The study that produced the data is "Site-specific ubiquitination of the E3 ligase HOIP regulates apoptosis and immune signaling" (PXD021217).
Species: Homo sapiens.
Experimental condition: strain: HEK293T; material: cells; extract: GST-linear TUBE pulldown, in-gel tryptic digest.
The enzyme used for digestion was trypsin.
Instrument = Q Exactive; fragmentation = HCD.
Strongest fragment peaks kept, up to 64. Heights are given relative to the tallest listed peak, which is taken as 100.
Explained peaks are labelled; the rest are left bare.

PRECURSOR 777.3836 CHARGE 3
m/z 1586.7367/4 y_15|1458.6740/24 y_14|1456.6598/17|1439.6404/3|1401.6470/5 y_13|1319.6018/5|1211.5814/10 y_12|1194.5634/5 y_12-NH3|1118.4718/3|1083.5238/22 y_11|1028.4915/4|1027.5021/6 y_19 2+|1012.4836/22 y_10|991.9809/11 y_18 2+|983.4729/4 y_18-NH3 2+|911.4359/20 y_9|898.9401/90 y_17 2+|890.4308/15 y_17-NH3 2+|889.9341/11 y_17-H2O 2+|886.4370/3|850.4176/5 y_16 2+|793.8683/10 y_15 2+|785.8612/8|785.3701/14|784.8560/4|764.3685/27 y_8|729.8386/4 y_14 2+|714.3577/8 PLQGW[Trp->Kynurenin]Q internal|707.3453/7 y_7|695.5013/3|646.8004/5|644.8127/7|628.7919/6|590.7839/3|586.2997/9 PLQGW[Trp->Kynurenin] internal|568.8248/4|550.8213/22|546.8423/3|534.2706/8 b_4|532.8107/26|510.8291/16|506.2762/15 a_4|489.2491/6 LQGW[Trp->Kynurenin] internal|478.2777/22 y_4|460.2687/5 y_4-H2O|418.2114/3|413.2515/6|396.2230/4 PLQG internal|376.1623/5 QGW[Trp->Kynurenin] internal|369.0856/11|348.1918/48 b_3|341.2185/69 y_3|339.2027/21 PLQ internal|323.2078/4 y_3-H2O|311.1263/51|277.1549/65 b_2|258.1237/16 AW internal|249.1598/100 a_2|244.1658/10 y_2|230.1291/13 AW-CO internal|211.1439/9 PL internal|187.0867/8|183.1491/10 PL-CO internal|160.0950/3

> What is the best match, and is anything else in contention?
1) YIAWPLQGW[Trp->Kynurenin]QATFGGGDHPPK	fairly confident, 90%